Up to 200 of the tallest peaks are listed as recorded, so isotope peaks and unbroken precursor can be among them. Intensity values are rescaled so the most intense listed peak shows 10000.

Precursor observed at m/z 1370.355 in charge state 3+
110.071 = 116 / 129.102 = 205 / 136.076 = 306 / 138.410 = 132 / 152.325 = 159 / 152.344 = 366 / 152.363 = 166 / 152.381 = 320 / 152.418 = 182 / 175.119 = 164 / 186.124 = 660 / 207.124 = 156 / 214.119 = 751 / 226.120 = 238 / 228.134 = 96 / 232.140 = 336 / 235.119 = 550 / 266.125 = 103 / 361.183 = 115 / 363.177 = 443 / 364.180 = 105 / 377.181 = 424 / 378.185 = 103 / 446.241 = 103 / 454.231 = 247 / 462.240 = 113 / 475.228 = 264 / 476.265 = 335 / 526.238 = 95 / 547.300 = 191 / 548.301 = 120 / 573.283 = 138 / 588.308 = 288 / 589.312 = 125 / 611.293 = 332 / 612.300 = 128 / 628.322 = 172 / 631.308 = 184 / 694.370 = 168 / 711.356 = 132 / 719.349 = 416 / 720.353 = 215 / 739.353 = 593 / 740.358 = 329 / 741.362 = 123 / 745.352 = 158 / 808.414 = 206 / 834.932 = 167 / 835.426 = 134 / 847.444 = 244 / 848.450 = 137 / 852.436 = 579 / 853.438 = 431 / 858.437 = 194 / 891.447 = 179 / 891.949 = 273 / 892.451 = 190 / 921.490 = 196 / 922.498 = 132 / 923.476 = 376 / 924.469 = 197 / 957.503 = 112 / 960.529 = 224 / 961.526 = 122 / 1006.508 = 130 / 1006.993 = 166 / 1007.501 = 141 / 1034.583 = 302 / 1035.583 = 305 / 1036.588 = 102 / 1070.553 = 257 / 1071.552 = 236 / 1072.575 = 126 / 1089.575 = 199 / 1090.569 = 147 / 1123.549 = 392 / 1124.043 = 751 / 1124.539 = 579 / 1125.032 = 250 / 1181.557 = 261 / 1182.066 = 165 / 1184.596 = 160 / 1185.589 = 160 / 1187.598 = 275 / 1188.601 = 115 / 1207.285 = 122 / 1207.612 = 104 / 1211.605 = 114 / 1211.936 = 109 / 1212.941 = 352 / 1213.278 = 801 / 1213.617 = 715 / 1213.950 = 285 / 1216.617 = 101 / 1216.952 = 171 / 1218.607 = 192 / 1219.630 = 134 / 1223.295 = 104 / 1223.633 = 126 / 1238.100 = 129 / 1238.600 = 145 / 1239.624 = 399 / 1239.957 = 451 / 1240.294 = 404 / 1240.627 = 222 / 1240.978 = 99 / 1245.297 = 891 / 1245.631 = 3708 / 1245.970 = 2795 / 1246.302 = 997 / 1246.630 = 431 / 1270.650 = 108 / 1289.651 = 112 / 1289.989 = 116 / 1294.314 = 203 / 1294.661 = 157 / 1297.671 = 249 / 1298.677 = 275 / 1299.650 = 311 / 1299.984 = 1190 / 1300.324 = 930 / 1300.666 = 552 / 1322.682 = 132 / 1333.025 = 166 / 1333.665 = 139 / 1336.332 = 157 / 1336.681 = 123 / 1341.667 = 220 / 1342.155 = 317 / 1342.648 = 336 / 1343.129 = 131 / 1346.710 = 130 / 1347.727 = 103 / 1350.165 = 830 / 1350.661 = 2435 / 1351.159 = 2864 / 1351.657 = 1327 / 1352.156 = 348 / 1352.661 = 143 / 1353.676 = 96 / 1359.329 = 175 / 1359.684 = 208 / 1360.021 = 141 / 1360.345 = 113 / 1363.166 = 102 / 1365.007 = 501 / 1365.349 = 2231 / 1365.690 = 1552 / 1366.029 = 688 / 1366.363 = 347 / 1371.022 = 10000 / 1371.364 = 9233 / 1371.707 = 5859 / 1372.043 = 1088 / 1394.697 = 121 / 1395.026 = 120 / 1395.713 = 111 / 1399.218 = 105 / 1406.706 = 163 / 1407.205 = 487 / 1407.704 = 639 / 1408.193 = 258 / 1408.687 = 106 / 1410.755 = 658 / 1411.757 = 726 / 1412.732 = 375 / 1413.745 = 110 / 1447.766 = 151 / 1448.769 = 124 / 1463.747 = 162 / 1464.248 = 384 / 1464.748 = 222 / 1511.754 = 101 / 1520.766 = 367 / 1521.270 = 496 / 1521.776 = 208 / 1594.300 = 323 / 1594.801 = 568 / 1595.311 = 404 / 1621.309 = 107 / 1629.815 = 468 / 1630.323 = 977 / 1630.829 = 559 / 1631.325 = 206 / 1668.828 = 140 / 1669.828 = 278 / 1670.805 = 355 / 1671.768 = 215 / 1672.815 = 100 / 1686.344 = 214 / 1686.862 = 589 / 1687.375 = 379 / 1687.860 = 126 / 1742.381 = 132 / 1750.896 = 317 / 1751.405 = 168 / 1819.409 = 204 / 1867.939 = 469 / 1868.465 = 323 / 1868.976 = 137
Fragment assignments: y1 +R 175.12, y2 +G 232.14, y3 +E 361.18, y4 +N 475.23, y5 +L 588.31, y6 +M 719.35, y7 +K 847.44, y8 +L 960.53, y9 +E 1089.58, y10 +E 1218.61, y11 +K 1346.71, y12 +T 1447.77, y15++ +NGY 891.45, y17++ +TE 1006.51, y19++ +SF 1123.55, y23++ 1350.17, y24++ +L 1406.71, b2 +NV 214.12, b3 +Y 377.18, b5 +PH 611.29, b6 +Q 739.35, b7 +I 852.44, b8 +A 923.48, b8++ 462.24, b9 +F 1070.55, b10 +N 1184.60, b11 +L 1297.67, b12 +L 1410.76, y23-NH3++ 1341.67, y26-NH3++ 1511.75, b29-H2O++ 1686.86, a2 186.12, a6 711.36, int. PHQ 363.18, int. IAFN 446.24, int. PQID 454.23, int. PHQI 476.27, int. YPHQ 526.24, int. PHQIA 547.30, int. PHQIAF 694.37, imm. H 110.07, imm. Y 136.08, int. PHQ iso1 364.18, b3 iso1 378.19, int. PHQIA iso1 548.30, y5 iso1 589.31, b5 iso1 612.30, y6 iso1 720.35, b6 iso1 740.36, b6 iso2 741.36, y7 iso1 848.45, b7 iso1 853.44, y15++ iso1 891.95, y15++ iso2 892.45, y8 iso1 961.53, b9 iso1 1071.55, y9 iso1 1090.57, y19++ iso1 1124.04, y19++ iso2 1124.54, y19++ iso3 1125.03, b10 iso1 1185.59, b11 iso1 1298.68, y23++ iso1 1350.66, y23++ iso2 1351.16, y23++ iso3 1351.66, y24++ iso1 1407.21, y24++ iso2 1407.70, b12 iso1 1411.76, y12 iso1 1448.77, b29-H2O++ iso1 1687.38
Assignment: NVYPHQIAFNLLPQIDSFTENGYTKEELKMLNEGR
ID confidence: near certain, 99%
Could also be: none in contention
Chemical formula: C184H282N48O57S
Matched intensity: 28%
Bonds covered: 25 of 34
Source protein: Aspartate-semialdehyde dehydrogenase (asd, B2URK5)
Species: Akkermansia muciniphila
Order not shown by the fragments: N1-V2, P4-H5, P13-D16, S17-F18, T19-E20, N21-Y23

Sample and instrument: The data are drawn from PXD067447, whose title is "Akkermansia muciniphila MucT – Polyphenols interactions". Sample species: Akkermansia muciniphila ATCC BAA-835. Sample conditions: strain: MucT (ATCC BAA-835); material: cells; medium: basal medium; treatment: vehicle control; time: 21 h. Proteolytic enzyme: trypsin. MS/MS on Orbitrap Exploris 480, fragmentation by HCD.